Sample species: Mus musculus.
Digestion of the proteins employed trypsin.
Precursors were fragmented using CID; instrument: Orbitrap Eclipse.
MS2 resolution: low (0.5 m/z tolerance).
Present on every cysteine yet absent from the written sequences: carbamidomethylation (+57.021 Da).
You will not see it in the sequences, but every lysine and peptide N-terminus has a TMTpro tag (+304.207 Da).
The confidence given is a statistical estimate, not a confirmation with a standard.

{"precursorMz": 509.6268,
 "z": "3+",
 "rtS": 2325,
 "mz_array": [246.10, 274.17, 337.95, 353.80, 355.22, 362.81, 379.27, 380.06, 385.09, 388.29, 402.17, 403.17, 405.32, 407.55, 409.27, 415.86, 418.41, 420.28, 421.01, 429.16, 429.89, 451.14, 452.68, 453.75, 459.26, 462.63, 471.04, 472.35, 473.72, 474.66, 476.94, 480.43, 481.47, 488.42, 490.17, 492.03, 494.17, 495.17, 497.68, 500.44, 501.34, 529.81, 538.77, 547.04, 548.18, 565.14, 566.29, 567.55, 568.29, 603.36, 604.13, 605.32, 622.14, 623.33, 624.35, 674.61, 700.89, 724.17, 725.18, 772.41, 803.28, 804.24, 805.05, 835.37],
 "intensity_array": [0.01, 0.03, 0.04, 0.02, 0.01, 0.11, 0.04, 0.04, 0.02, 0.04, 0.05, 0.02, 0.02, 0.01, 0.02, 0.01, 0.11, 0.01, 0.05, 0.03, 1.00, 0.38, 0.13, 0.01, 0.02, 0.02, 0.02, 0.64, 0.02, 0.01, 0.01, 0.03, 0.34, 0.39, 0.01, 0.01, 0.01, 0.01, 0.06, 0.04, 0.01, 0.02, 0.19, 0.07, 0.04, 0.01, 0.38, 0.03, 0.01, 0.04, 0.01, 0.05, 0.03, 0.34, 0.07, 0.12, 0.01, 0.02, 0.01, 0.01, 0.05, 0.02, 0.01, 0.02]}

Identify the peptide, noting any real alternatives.
  AGGLAT(fo)TGDK, 0.90

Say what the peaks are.
362.81 y4++
402.17 b6++
405.32 a2+
418.41 y5-H2O++
451.14 y1+
452.68 b7++
472.35 b8-H2O++ or b3-H2O+
481.47 b8++
538.77 b9++ or y8-H2O++
566.29 y2+
603.36 b4+
605.32 y3-H2O+
623.33 y3+
624.35 y3+ isotope
674.61 b5+
803.28 b6+
804.24 b6+ isotope

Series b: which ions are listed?
b4, b5, b6, b7 and b8.

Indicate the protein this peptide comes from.
Fructose-1,6-bisphosphatase 1 (Fbp1, Q9QXD6), residues 292 to 301 (not unique: other genes encoding it, 1).

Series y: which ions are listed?
y1, y2, y3 and y4.